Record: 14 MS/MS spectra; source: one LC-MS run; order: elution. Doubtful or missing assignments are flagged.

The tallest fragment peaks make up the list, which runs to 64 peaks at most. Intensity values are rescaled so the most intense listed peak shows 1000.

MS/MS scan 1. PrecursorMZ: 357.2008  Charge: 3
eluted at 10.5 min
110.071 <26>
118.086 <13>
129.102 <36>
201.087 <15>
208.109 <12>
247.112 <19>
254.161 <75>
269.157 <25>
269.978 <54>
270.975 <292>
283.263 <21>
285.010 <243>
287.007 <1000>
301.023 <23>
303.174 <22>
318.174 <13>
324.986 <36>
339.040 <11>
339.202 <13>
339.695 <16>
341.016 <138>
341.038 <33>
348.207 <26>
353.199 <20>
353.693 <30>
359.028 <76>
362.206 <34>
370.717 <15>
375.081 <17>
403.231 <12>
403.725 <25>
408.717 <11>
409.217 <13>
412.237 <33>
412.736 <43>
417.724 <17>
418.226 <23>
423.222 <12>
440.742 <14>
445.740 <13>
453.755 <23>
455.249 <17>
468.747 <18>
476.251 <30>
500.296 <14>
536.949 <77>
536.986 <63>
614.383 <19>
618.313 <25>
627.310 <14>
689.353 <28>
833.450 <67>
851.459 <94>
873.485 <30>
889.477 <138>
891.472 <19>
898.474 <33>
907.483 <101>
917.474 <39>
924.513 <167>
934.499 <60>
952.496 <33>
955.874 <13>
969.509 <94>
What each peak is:
118.086	y1+
418.226	y4+
362.206	b6++
851.459	b7+
952.496	b8+
924.513	y8-NH3+
208.109	b2-H2O+
318.174	b5-NH3++
353.199	b6-H2O++
353.693	b6-NH3++
833.450	b7-H2O+
417.724	b7-NH3++
934.499	b8-H2O+
Top candidate: QPRRNAQTV
Confidence in the match: probable, 95%
Monoisotopic mass: 1068.5788 Da | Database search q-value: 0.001 | Protein match: E3 ubiquitin-protein ligase CHFR (CHFR, Q96EP1) | Residues: 276-284 | Order not fixed by the main ion series: Q1-N5

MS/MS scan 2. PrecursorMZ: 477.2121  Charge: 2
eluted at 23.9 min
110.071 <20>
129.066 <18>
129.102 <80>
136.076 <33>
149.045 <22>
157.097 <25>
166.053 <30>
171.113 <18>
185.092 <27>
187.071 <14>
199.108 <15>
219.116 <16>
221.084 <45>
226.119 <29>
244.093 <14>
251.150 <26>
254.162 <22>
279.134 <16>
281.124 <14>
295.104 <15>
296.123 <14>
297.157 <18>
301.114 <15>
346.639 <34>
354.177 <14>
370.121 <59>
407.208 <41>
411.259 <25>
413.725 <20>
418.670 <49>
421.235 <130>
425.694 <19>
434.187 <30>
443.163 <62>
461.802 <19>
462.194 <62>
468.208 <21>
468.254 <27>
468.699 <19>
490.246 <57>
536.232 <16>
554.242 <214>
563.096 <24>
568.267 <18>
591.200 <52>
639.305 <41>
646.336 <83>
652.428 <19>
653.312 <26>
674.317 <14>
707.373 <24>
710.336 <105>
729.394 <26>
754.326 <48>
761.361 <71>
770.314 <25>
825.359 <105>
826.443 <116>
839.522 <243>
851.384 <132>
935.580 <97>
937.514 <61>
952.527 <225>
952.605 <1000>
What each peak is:
407.208	y3+
554.242	y4+
653.312	y5+
710.336	y6+
825.359	y7+
129.066	b2+
244.093	b3+
301.114	b4+
490.246	y4-CH4SO+
536.232	y4-H2O+
646.336	y6-CH4SO+
761.361	y7-CH4SO+
468.208	precursor-H2O++
468.699	precursor-NH3++
Top candidate: GADGVM[+15.9949]RTM
Confidence in the match: likely, 70%
Next best: GADGVMRTM[+15.9949] [unlikely, 20%]
The site of the modification is ambiguous.

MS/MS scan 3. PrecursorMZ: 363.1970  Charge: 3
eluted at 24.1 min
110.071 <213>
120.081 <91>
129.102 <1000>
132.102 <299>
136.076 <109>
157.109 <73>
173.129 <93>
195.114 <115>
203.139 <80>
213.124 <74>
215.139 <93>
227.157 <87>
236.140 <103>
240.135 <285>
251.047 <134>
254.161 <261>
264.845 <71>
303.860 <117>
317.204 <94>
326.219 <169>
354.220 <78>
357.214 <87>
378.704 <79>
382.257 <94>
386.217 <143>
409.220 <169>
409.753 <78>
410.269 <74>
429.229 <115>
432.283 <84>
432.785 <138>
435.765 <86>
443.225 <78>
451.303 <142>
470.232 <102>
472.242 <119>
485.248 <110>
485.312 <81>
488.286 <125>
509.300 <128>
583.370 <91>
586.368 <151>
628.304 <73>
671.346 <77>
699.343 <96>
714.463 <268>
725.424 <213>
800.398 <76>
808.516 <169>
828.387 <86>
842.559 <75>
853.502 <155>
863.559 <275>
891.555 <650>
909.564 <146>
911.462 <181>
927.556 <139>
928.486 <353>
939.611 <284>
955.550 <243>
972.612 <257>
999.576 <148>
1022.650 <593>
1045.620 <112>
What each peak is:
132.102	y1+
203.139	y2+
488.286	y4+
357.214	b3+
472.242	b4+
378.704	b6++
443.225	b7++
240.135	b2-H2O+
470.232	b8-NH3++
Top candidate: KEVDQREAL
Confidence in the match: probable, 90%
Monoisotopic mass: 1086.5669 Da | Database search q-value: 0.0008 | Protein match: Cdc42-interacting protein 4 (TRIP10, Q15642) | Residues: 416-424 | Order not fixed by the main ion series: K1-V3

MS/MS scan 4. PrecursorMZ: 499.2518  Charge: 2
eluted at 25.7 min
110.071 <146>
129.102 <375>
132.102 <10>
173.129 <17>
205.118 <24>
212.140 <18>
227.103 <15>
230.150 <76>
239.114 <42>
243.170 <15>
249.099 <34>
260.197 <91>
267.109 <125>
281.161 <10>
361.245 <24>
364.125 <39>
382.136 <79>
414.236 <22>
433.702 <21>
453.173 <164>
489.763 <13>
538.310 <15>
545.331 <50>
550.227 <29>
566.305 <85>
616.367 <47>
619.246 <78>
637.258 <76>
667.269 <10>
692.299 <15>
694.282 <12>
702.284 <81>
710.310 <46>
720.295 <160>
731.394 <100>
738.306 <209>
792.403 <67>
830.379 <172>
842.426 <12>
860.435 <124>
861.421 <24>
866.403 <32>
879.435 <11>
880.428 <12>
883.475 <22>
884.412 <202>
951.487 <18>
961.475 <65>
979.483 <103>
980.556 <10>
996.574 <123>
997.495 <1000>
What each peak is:
132.102	y1+
260.197	y2+
361.245	y3+
545.331	y5+
616.367	y6+
731.394	y7+
860.435	y8+
267.109	b2+
382.136	b3+
453.173	b4+
550.227	b5+
637.258	b6+
738.306	b7+
866.403	b8+
433.702	b8++
243.170	y2-NH3+
842.426	y8-H2O+
249.099	b2-H2O+
364.125	b3-H2O+
619.246	b6-H2O+
720.295	b7-H2O+
239.114	a2+
710.310	a7+
997.495	precursor+
414.236	int. PSTK
110.071	immonium H
Top candidate: HEDAPSTKL
Confidence in the match: confident, 99%
Monoisotopic mass: 996.4876 Da | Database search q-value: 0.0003 | Protein match: Pleckstrin homology-like domain family B member 1 (PHLDB1, Q86UU1) | Residues: 701-709 | Order not fixed by the main ion series: none

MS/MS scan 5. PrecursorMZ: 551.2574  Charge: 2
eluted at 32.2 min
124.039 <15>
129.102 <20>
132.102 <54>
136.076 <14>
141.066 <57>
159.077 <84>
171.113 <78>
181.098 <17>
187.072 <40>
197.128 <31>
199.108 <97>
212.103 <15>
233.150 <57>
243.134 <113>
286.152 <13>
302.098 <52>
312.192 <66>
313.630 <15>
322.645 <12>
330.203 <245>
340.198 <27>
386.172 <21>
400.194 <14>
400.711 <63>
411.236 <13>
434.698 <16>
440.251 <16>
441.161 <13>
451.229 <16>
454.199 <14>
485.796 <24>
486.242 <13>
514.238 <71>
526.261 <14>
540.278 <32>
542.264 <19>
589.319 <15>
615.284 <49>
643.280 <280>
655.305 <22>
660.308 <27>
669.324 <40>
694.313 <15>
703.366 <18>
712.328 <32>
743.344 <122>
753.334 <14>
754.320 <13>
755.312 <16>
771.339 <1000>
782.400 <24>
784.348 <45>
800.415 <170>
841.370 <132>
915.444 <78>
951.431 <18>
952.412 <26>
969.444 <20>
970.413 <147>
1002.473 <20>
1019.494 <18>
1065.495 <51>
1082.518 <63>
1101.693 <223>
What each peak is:
132.102	y1+
589.319	y5+
703.366	y6+
800.415	y7+
400.711	y7++
915.444	y8+
187.072	b2+
302.098	b3+
712.328	b7+
841.370	b8+
970.413	b9+
243.134	y2-H2O+
782.400	y7-H2O+
514.238	y9-NH3++
694.313	b7-H2O+
159.077	a2+
340.198	int. PNK
411.236	int. PNKA
540.278	int. PNKAE
669.324	int. PNKAEE
Top candidate: GEDPNKAEEL
Confidence in the match: confident, 99%
Monoisotopic mass: 1100.4986 Da | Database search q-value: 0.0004 | Protein match: Cytoplasmic 60S subunit biogenesis factor ZNF622 (ZNF622, Q969S3) | Residues: 359-368 | Order not fixed by the main ion series: G1-E2, K6-A7
Further peaks fit a co-eluting peptide: RENNEQPTL (2+, m/z 550.77): y2+ 233.150, b2+ 286.152, y3+ 330.203, b3+ 400.194, b5+ 643.280, b6+ 771.339, b8+ 969.444

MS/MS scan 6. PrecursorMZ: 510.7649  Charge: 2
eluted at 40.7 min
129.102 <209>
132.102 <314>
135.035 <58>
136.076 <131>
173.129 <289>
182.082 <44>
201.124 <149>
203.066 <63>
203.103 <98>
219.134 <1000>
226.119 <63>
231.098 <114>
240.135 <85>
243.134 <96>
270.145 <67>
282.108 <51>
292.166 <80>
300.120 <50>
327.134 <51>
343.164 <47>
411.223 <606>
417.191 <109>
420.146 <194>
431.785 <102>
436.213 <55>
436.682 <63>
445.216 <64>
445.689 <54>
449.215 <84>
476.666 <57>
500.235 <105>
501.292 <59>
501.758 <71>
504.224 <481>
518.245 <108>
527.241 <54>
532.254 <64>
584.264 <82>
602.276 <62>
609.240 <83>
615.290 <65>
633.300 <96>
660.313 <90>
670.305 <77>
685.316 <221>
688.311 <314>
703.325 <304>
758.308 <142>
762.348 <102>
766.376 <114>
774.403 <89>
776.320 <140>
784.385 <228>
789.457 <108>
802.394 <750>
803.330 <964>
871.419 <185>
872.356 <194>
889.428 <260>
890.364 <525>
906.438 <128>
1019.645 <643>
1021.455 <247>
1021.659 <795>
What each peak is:
132.102	y1+
219.134	y2+
602.276	b5+
703.325	b6+
802.394	b7+
889.428	b8+
445.216	b8++
201.124	y2-H2O+
240.135	b2-H2O+
584.264	b5-H2O+
685.316	b6-H2O+
343.164	b6-H2O++
784.385	b7-H2O+
871.419	b8-H2O+
436.213	b8-H2O++
774.403	a7+
501.758	precursor-H2O++
Top candidate: KEQSETVSL
Confidence in the match: confident, 99%
Monoisotopic mass: 1019.5135 Da | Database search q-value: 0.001 | Protein match: Rho GTPase-activating protein 21 (ARHGAP21, Q5T5U3) | Residues: 29-37 | Order not fixed by the main ion series: K1-E5

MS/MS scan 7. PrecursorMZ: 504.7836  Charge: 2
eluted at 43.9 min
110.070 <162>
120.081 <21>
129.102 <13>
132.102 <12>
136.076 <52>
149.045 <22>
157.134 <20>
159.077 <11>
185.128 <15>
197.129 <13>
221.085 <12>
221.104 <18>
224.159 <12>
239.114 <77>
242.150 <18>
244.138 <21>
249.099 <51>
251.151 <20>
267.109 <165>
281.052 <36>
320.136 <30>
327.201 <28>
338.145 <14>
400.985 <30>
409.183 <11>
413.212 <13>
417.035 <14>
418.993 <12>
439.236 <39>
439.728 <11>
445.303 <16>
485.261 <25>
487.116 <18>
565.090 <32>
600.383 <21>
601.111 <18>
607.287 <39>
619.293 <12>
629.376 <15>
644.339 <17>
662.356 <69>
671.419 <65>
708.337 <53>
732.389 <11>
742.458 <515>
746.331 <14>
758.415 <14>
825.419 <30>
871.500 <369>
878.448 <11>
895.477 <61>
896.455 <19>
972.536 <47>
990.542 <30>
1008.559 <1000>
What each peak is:
132.102	y1+
600.383	y5+
671.419	y6+
742.458	y7+
871.500	y8+
267.109	b2+
338.145	b3+
409.183	b4+
439.236	b8++
242.150	y2-H2O+
249.099	b2-H2O+
320.136	b3-H2O+
619.293	b6-NH3+
239.114	a2+
1008.559	precursor+
110.070	immonium H
Top candidate: HEAAARIQL
Confidence in the match: confident, 99%
Monoisotopic mass: 1007.5512 Da | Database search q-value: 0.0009 | Protein match: Spatacsin (SPG11, Q96JI7) | Residues: 2235-2243 | Order not fixed by the main ion series: A5-Q8

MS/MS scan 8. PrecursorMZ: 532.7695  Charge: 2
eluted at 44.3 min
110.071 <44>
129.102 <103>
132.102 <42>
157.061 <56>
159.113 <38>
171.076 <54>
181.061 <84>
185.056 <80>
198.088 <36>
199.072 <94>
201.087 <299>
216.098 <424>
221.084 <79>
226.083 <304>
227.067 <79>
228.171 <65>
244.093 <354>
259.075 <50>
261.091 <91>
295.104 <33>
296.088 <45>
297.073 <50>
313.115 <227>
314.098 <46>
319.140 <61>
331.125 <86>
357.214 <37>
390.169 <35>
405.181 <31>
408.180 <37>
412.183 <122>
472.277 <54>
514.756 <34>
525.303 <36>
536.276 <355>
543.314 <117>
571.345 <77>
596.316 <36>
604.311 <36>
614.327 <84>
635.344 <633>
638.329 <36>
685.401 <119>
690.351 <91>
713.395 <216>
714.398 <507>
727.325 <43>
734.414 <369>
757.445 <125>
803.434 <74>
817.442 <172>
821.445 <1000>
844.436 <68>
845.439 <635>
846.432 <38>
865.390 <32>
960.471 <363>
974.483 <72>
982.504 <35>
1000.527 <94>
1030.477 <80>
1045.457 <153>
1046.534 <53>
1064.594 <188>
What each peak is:
132.102	y1+
408.180	y3+
536.276	y4+
635.344	y5+
734.414	y6+
821.445	y7+
244.093	b2+
331.125	b3+
390.169	y3-H2O+
472.277	y4-CH4SO+
571.345	y5-CH4SO+
757.445	y7-CH4SO+
803.434	y7-H2O+
226.083	b2-H2O+
227.067	b2-NH3+
313.115	b3-H2O+
314.098	b3-NH3+
412.183	b4-H2O+
216.098	a2+
228.171	int. VK
357.214	int. VKE
405.181	int. KEM[+15.9949]
Top candidate: NESVVKEM[+15.9949]L
Confidence in the match: confident, 99%
Monoisotopic mass: 1063.5220 Da | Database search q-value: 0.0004 | Protein match: 26S proteasome non-ATPase regulatory subunit 14 (PSMD14, O00487) | Residues: 241-249 | Order not fixed by the main ion series: N1-E2, E7-M8

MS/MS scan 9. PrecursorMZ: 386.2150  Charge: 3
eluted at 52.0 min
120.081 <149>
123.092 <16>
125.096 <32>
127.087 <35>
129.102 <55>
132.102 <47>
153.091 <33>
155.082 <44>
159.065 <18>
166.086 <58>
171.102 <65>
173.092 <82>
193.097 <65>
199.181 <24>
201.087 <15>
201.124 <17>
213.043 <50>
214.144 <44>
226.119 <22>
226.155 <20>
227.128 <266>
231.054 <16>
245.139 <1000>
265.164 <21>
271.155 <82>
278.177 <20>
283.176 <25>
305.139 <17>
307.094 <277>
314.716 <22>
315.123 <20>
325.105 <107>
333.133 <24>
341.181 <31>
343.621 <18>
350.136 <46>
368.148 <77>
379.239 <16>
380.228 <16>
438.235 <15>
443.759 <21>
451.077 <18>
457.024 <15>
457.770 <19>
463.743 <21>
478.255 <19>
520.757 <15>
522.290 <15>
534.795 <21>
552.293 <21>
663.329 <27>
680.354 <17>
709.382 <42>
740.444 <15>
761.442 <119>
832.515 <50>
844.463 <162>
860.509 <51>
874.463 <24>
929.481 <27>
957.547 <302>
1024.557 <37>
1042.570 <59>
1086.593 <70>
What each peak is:
166.086	y1+
552.293	y4+
680.354	y5+
874.463	y7+
155.082	b2+
283.176	b3+
380.228	b4+
761.442	b7+
860.509	b8+
663.329	y5-NH3+
265.164	b3-H2O+
127.087	a2+
832.515	a8+
120.081	immonium F
Top candidate: GPKPPQRVMF
Confidence in the match: probable, 90%
Monoisotopic mass: 1155.6223 Da | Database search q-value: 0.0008 | Protein match: Cathepsin B (CTSB, P07858) | Residues: 65-74 | Order not fixed by the main ion series: G1-P2

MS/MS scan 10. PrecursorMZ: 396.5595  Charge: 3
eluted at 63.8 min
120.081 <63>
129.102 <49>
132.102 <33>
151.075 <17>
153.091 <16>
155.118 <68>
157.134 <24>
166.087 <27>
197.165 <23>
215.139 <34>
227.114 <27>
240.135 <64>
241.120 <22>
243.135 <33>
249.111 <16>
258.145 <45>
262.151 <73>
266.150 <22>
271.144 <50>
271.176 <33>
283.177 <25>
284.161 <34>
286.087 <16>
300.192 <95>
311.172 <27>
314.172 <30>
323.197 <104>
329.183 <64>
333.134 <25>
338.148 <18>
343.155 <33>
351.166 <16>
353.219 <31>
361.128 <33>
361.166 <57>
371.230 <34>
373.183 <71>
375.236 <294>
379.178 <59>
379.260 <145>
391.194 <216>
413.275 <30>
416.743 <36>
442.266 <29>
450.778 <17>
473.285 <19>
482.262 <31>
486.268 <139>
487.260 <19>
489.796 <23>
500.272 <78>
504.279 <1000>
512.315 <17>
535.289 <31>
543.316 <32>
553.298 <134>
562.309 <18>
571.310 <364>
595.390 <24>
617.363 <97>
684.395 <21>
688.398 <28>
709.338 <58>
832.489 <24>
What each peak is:
132.102	y1+
375.236	y3+
504.279	y4+
617.363	y5+
688.398	y6+
258.145	b2+
371.230	b3+
500.272	b4+
571.310	b5+
684.395	b6+
271.176	y2-NH3+
486.268	y4-H2O+
240.135	b2-H2O+
241.120	b2-NH3+
353.219	b3-H2O+
482.262	b4-H2O+
553.298	b5-H2O+
543.316	a5+
215.139	int. EL-CO
243.135	int. EL
314.172	int. LEA
373.183	int. ESR
Top candidate: KELEAIESRL
Confidence in the match: probable, 95%
Monoisotopic mass: 1186.6558 Da | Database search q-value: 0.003 | Protein match: Filamin A-interacting protein 1-like (FILIP1L, Q4L180) | Residues: 470-479 | Order not fixed by the main ion series: K1-E2, S8-R9

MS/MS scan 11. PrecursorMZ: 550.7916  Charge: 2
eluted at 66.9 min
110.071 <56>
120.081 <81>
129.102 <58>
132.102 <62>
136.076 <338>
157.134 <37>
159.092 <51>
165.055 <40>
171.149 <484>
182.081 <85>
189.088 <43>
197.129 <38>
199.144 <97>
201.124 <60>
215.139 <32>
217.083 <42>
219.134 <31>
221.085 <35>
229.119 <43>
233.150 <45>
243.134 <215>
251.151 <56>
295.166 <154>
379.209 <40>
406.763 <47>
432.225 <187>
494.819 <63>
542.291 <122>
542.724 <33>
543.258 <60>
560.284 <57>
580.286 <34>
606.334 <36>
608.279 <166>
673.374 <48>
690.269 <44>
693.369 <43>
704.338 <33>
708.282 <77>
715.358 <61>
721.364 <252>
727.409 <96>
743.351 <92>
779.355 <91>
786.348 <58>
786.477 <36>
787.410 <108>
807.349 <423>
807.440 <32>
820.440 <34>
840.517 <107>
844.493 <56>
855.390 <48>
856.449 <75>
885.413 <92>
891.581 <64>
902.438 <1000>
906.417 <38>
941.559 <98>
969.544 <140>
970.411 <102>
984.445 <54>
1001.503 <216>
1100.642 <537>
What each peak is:
182.081	y1+
295.166	y2+
432.225	y3+
560.284	y4+
673.374	y5+
787.410	y6+
902.438	y7+
1001.503	y8+
199.144	b2+
543.258	y4-NH3+
885.413	y7-NH3+
171.149	a2+
251.151	int. HL
379.209	int. LQH
110.071	immonium H
136.076	immonium Y
Top candidate: VVDNLQHLY
Confidence in the match: confident, 99%
Monoisotopic mass: 1099.5662 Da | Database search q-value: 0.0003 | Protein match: Nischarin (NISCH, Q9Y2I1) | Residues: 324-332 | Order not fixed by the main ion series: none

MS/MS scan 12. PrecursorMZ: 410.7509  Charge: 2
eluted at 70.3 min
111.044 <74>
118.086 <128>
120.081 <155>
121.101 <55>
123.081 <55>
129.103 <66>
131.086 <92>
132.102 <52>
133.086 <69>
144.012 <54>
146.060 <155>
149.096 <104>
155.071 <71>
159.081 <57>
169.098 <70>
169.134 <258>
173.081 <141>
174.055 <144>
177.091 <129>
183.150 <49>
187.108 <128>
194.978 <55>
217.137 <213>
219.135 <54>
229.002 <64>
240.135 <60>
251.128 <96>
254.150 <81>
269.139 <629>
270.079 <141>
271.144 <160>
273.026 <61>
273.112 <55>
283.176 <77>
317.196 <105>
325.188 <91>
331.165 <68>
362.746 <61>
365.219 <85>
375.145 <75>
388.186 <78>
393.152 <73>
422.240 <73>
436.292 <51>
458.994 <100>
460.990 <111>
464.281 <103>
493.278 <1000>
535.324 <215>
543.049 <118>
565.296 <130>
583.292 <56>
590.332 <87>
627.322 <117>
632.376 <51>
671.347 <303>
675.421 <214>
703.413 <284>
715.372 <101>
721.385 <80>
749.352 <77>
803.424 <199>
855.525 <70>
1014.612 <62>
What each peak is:
118.086	y1+
169.098	b2+
240.135	b3+
493.278	b6+
590.332	b7+
703.413	b8+
675.421	a8+
254.150	int. PVG
325.188	int. APVG
365.219	int. PAPV
422.240	int. PAPVG
Top candidate: APAPVGPLV
Confidence in the match: confident, 98%
Monoisotopic mass: 819.4854 Da | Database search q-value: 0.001 | Protein match: Disabled homolog 2 (DAB2, P98082) | Residues: 491-499 | Order not fixed by the main ion series: A1-P2, P4-G6

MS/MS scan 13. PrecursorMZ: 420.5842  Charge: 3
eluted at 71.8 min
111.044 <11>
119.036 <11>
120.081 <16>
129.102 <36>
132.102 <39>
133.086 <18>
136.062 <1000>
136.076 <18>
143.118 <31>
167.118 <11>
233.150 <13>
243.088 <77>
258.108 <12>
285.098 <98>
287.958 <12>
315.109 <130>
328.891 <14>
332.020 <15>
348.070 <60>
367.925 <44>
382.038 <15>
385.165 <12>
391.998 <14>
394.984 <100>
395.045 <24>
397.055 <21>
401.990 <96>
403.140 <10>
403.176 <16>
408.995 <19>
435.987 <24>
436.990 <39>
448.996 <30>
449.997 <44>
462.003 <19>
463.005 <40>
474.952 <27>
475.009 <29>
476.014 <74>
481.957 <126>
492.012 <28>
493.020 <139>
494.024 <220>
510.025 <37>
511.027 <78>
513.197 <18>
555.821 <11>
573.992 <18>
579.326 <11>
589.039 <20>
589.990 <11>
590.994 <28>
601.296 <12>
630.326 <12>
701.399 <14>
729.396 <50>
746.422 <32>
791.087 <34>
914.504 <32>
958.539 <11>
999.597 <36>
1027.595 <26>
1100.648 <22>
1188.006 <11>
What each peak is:
132.102	y1+
233.150	y2+
630.326	b5+
729.396	b6+
914.504	b8+
1027.595	b9+
555.821	b10-H2O++
701.399	a6+
999.597	a9+
120.081	immonium F
Top candidate: KPFEQVKGITL
Confidence in the match: probable, 90%
Monoisotopic mass: 1258.7285 Da | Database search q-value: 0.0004 | Protein match: Long-chain-fatty-acid--CoA ligase 1 (ACSL1, P33121) | Residues: 648-658 | Order not fixed by the main ion series: K1-Q5, K7-G8

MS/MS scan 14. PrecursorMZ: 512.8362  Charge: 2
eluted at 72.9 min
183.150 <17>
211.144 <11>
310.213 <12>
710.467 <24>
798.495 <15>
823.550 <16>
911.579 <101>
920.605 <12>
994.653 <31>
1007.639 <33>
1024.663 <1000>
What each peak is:
911.579	y8+
211.144	b2+
710.467	y6-NH3+
183.150	a2+
1024.663	precursor+
Top candidate: LPSRVARLL
Confidence in the match: probable, 90%
Monoisotopic mass: 1023.6553 Da | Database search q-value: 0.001 | Protein match: Nucleotide sugar transporter SLC35D2 (SLC35D2, Q76EJ3) | Residues: 21-29 | Order not fixed by the main ion series: S3-L9

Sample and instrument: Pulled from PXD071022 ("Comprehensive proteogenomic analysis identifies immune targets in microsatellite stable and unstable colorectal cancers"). Material from Homo sapiens was analysed. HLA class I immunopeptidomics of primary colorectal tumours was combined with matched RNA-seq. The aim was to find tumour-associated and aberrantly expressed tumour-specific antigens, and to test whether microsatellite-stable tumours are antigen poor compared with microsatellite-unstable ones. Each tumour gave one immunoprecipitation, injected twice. Sample details: material: primary tumor tissue (colon); clinical group: colorectal adenocarcinoma; extract: HLA class I peptides (W6/32 immunoprecipitation). The workflow contained no protease digestion step. Data were collected on Orbitrap Ascend.